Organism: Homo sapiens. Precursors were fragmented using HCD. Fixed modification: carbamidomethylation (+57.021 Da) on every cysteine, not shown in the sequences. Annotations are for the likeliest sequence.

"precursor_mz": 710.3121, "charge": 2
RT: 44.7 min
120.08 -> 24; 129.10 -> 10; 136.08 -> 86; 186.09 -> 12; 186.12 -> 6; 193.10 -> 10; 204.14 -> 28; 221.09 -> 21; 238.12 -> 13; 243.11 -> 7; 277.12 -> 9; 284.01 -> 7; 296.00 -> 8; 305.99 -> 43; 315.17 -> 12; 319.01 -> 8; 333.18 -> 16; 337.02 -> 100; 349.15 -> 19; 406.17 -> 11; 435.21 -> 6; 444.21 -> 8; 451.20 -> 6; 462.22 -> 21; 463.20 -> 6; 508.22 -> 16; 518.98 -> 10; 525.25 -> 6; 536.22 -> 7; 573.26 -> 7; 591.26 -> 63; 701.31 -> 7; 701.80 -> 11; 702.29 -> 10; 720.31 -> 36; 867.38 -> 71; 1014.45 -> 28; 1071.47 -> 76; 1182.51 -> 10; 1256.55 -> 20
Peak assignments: 120.08 immonium F; 129.10 y1-H2O; 136.08 immonium Y; 186.09 internal GQ; 186.12 y2-H2O; 193.10 a2; 204.14 y2; 221.09 b2; 243.11 internal GQG; 277.12 internal FE; 315.17 y3-H2O; 333.18 y3; 349.15 b3; 406.17 b4; 444.21 y4-H2O; 462.22 y4; 536.22 b5-NH3; 573.26 y5-H2O; 591.26 y5; 701.31 p-H2O++; 701.80 p-NH3++; 720.31 y6; 867.38 y7; 1014.45 y8; 1071.47 y9; 1182.51 y10-NH3; 1256.55 y11
Match: YGQGFFEEEEGK
ID confidence: 99%
Also possible: -
PTMs: none
Monoisotopic mass: 1418.5990 Da
Precursor mass error: +7.5 ppm
Protein match: Dedicator of cytokinesis protein 10 (DOCK10, Q96BY6)
Location: 1883-1894
Species: Homo sapiens
Precursor neutral mass: 1418.610 Da